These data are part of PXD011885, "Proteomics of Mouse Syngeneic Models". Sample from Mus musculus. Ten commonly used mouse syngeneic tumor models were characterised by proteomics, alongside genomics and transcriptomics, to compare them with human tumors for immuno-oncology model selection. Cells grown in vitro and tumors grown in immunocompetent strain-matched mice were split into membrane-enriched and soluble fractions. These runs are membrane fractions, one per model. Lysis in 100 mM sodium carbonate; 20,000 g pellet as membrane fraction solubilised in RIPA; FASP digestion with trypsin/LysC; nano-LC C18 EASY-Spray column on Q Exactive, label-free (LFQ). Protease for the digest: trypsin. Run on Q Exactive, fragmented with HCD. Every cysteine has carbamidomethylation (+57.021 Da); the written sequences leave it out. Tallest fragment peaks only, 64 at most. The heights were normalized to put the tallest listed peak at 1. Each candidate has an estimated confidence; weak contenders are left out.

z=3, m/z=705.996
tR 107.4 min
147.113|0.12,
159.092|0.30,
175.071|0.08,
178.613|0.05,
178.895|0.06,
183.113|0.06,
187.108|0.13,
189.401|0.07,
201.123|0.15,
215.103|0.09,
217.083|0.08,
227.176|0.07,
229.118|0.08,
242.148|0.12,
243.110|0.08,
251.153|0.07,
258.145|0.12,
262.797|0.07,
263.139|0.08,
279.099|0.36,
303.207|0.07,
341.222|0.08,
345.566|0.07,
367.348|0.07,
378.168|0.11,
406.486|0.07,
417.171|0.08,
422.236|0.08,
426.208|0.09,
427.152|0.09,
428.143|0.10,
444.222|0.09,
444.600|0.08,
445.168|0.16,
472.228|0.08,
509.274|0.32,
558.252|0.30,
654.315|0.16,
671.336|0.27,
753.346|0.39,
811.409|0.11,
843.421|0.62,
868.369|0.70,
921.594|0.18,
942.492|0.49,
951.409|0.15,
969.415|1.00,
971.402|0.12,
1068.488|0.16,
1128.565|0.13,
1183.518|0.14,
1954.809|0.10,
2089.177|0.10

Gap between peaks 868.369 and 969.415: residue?
The gap amounts to 101.046; the matching residue is threonine (T) at residue mass 101.048.

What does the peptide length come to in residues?
Residues: 19.

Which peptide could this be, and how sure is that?
DSNGAILVYDVTDEDSFQK
P(correct): 99%

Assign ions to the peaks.
y1 (147.113), y3 (422.236), y4 (509.274), y6 (753.346), y7 (868.369), y8 (969.415), y9 (1068.488), y10 (1183.518), b5 (445.168), b6 (558.252), b7 (671.336), y2-17 (258.145), y8-18 (951.409), b5-17 (428.143), b7-17 (654.315), a2 (175.071), a5 (417.171), int. VT-18 (183.113), int. DV-28 (187.108), int. VT (201.123), int. DV (215.103), int. TD (217.083), int. IL (227.176), int. GAI (242.148), int. NGA (243.110), int. VY (263.139), int. YD (279.099), int. VYD (378.168)

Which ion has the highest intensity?
The ion at m/z 969.415 is y8, corresponding to the last 8 residues (TDEDSFQK), charge 1+.